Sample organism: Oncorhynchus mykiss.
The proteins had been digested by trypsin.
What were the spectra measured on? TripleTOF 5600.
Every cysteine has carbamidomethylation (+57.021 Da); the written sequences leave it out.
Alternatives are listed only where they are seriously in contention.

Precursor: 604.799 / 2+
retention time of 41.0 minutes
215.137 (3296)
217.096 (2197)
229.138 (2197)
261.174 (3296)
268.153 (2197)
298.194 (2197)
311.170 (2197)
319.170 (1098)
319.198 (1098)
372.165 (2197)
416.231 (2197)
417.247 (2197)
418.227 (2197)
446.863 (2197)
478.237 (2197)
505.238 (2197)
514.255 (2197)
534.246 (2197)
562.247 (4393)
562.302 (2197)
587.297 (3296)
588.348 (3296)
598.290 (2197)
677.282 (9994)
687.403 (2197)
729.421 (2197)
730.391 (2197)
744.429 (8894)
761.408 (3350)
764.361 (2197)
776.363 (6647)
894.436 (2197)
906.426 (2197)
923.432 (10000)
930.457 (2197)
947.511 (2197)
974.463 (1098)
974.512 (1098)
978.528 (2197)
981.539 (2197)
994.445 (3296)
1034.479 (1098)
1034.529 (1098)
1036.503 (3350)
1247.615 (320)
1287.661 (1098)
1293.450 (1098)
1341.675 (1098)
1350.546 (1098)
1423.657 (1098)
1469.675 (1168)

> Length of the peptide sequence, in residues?
It has 12 residues.

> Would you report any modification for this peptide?
No modification to report.

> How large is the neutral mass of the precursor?
Multiplying (m/z − 1.00728) by 2 gives a neutral mass of 1207.583 Da.

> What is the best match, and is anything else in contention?
ATLFVDGGSEGR (confident)

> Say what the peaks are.
505.24 = y5+, 562.25 = y6+, 677.28 = y7+, 776.36 = y8+, 923.43 = y9+, 1036.50 = y10+, 1034.48 = b11+